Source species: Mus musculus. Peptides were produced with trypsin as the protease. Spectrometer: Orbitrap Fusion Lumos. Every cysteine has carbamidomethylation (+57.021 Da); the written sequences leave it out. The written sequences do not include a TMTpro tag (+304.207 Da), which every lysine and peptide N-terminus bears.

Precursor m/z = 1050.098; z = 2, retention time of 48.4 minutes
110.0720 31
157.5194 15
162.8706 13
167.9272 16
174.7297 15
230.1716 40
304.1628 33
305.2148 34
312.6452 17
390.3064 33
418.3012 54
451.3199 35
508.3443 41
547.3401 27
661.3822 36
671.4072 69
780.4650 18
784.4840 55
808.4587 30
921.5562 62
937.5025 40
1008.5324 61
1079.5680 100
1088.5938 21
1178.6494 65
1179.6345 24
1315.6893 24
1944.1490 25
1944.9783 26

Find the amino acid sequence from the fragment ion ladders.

The precursor is at m/z 1050.098, its charge is 2+, and its neutral mass is 2098.181 Da.

The y ladder begins at 19.018 (water plus a proton) and is read from the C-terminus:
y1 451.3199: +432.3021 = K(+304.21)
y2 508.3443: +57.0244 = G
y3 671.4072: +163.0629 = Y
y4 784.4840: +113.0768 = L/I
y5 921.5562: +137.0722 = H
Intact peptide (MH+) less the final y ion: 1177.63 = an unassigned stretch

b series, read from the N-terminus, starting from a proton (1.007):
b1 418.3012: +417.2939 = L/I with the terminal +304.21
b2 547.3401: +129.0389 = E
b3 661.3822: +114.0421 = N
b4 808.4587: +147.0765 = F
b5 937.5025: +129.0438 = E
b6 1008.5324: +71.0299 = A
b7 1079.5680: +71.0356 = A
b8 1178.6494: +99.0814 = V
b9 1315.6893: +137.0399 = H

Matched peptide: LENFEAAVHLYGK. Calculated mass: 2098.171 Da. Note that the steps do not separate L from I.

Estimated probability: 99%
Ion assignments: 110.0720 is imm H, 305.2148 is whole tag, 390.3064 is a(1), 418.3012 is b(1), 451.3199 is y(1), 508.3443 is y(2), 547.3401 is b(2), 661.3822 is b(3), 671.4072 is y(3), 784.4840 is y(4), 808.4587 is b(4), 921.5562 is y(5), 937.5025 is b(5), 1008.5324 is b(6), 1079.5680 is b(7), 1178.6494 is b(8), 1315.6893 is b(9)